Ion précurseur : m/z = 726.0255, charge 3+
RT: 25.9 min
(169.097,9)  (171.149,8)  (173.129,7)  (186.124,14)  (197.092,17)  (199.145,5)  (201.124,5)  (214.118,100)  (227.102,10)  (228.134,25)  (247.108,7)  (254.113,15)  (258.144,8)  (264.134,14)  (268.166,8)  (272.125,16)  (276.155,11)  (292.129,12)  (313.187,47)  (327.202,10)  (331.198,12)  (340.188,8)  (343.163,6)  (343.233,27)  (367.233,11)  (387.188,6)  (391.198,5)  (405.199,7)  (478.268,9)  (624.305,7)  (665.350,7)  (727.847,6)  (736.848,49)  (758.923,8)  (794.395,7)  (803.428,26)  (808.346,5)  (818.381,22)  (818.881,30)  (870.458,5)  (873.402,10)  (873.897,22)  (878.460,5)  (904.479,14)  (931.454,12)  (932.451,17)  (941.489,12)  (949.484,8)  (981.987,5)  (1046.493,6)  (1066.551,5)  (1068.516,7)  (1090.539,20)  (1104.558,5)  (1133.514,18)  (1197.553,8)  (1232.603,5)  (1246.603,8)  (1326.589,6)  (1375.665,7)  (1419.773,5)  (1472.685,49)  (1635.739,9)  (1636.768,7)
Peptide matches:
* VNVVQYPELSDHEFIEEK selected as M+1 (fairly high)
Mods: none; Theoretical neutral mass: 2174.0532 Da; Cleavages seen: 12 of 17; Order not fixed by the main ion series: V1-N2, V4-Q5, P7-E8, F14-I15, E17-K18
Annotation:
- 214.118: b2
- 1472.685: y12
- 736.848: y12(2+)
- 313.187: b3
- 818.881: y13(2+) isotope
- 228.134: VQ internal
- 818.381: y13(2+)
- 873.897: y14-NH3(2+)
- 1133.514: y9
- 197.092: b2-NH3
- 932.451: y7 isotope
- 264.134: QY-CO internal
- 186.124: a2
- 931.454: y7
- 292.129: QY internal
- 276.155: y2
- 327.202: VVQ internal
- 227.102: PE internal
- 873.402: y14-H2O(2+)
- 1635.739: y13
- 1246.603: y10
- 258.144: y2-H2O
- 171.149: VV-CO internal
- 340.188: PEL internal
- 405.199: y3
- 173.129: LS-CO internal
- 665.350: y5
- 794.395: y6
- 387.188: y3-H2O
- 1046.493: y8
- 727.847: y12-H2O(2+)
- 201.124: LS internal
- 391.198: VQY internal
- 199.145: VV internal

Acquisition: Sample origin: Homo sapiens. Acquired with HCD fragmentation.